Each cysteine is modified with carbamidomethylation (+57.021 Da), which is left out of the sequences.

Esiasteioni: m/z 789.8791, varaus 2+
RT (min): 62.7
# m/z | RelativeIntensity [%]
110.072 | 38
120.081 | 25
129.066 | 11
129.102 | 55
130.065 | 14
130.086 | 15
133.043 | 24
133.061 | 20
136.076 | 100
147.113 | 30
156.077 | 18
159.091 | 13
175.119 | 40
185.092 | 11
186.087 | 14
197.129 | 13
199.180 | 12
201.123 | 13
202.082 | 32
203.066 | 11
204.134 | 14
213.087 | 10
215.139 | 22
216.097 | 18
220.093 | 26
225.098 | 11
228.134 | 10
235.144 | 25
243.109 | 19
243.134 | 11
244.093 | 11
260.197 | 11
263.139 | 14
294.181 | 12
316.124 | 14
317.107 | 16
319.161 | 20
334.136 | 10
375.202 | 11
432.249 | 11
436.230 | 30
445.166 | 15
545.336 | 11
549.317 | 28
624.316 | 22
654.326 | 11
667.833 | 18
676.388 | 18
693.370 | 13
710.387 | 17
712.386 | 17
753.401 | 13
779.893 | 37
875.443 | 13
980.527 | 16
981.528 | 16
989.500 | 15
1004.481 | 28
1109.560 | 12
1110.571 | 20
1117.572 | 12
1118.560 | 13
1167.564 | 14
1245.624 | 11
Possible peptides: {"LGGHAIYYELGANSN": "near certain"}
Chemical formula: C70H103N19O23 | Intensity explained: 37% | Cleavages seen: 10 of 14 | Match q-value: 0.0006 | Species: Giardia intestinalis | Precursor neutral mass: 1577.744 Da | Peptide ends: one end was not made by the enzyme | Order not fixed by the main ion series: L1-G3, H4-A5, G11-A12
Peak identities: H immonium = 110.072 | y1 = 133.061 | Y immonium = 136.076 | y2-18 = 202.082 | y2-17 = 203.066 | y2 = 220.093 | b3 = 228.134 | GAN internal = 243.109 | y3-18 = 316.124 | y3-17 = 317.107 | y3 = 334.136 | b5 = 436.230 | y5-17 = 445.166 | b6 = 549.317 | b7 = 712.386 | b8 = 875.443 | b9 = 1004.481 | b10 = 1117.572 | b12 = 1245.624

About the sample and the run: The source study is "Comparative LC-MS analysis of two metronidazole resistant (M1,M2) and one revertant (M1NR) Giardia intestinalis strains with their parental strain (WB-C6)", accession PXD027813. Sample organism: Giardia lamblia ATCC 50803. Digest: trypsin. The instrument was Q Exactive Plus, and the fragmentation method was HCD.